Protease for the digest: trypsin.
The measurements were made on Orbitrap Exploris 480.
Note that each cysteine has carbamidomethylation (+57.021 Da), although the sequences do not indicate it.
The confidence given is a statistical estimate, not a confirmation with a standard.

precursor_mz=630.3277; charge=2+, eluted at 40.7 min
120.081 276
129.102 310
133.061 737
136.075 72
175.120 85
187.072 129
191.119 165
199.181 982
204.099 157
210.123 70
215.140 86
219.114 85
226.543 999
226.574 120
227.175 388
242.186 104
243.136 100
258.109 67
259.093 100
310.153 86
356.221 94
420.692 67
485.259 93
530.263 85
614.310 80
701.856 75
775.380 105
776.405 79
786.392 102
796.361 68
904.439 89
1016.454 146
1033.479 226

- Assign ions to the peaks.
  y1 +N (133.06); y2 +A (204.10); y7 (775.38); y8 +E (904.44); y9 +E (1033.48); b2 +LL (227.18); b3 +E (356.22); b4 +E (485.26); y2-NH3 (187.07); y9-NH3 (1016.45); a2 (199.18); LE-CO internal (215.14); LK internal (242.19); LE internal (243.14); EE internal (259.09)

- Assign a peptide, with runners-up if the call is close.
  {"LLEELKNDTAN": "high, 99%"}